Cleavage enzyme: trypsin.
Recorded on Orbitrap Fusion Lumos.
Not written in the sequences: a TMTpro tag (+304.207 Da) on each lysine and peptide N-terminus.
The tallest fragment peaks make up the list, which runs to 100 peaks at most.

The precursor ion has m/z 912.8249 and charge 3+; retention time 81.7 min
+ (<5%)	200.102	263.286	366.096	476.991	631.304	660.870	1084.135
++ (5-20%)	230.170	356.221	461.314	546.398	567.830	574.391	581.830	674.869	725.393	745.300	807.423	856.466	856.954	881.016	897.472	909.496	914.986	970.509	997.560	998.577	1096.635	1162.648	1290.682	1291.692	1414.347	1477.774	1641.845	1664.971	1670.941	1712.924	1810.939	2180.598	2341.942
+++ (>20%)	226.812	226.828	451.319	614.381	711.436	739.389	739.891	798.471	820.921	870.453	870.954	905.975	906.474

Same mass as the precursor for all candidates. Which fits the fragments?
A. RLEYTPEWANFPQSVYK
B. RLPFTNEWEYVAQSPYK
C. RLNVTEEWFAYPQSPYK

B

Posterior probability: 0.99
Interpreted peaks: 200.102 int(AQ), 356.221 y3^2, 451.319 y1, 461.314 b1, 546.398 a2, 581.830 b7^2, 614.381 y2, 674.869 b8^2, 711.436 y3, 739.389 b9^2, 739.891 b9^2+i, 798.471 y4, 820.921 b10^2, 870.453 b11^2, 870.954 b11^2+i, 905.975 b12^2, 906.474 b12^2+i, 909.496 y5-NH3, 997.560 y6, 1096.635 y7, 1162.648 b7, 1477.774 b9, 1810.939 b12